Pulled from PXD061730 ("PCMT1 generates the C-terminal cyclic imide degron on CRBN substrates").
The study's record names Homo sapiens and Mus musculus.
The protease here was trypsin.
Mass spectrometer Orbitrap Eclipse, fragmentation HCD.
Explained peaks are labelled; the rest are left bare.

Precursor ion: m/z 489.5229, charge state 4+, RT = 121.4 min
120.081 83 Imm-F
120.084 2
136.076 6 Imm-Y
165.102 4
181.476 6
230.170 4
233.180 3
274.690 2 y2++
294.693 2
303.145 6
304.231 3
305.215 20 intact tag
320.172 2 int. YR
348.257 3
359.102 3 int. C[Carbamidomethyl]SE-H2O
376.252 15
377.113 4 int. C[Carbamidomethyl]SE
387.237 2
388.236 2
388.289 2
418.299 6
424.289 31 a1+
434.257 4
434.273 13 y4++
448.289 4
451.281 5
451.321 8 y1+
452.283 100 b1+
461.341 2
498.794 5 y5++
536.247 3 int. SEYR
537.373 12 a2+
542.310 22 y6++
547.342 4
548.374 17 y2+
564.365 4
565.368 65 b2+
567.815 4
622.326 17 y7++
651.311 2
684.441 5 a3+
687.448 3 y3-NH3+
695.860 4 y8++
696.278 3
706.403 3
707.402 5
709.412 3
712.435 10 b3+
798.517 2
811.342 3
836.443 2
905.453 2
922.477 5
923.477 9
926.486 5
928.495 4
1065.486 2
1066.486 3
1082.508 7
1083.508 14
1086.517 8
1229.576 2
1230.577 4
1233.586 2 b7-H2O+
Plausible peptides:
1) [TMTpro]-FLFC[Carbamidomethyl]SEYRPK[TMTpro], 0.99
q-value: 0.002; Neutral mass: 1954.062 Da; Cleavage: one end was not made by the enzyme; Residues whose order the peaks leave open: Y7-R8